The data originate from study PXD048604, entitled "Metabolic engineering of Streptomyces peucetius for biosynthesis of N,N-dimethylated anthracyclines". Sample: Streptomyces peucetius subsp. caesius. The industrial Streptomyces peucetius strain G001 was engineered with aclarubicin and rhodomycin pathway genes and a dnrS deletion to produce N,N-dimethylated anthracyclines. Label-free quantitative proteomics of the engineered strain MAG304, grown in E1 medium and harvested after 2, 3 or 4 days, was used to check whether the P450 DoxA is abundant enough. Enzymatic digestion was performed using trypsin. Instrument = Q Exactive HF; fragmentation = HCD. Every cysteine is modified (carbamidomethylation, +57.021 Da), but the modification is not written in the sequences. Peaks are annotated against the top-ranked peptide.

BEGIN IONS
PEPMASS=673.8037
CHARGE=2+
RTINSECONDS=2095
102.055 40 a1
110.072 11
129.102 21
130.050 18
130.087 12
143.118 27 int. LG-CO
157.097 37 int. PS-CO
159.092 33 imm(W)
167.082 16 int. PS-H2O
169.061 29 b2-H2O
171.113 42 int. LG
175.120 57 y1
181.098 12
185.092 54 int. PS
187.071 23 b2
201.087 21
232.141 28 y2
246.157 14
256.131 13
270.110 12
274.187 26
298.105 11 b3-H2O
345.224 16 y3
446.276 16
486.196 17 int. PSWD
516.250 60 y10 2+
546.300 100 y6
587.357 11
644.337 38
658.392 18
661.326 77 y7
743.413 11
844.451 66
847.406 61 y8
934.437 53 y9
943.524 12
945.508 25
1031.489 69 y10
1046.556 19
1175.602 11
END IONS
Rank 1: EGEPSWDGGSLGR
How sure: high
Not ruled out: n/a
Mods: none
Error: +2.2 ppm
Matched intensity: 69%
Bonds covered: 9 of 12
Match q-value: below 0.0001
Measured neutral mass: 1345.593 Da
Order taken from the database: E1-G2, G8-S10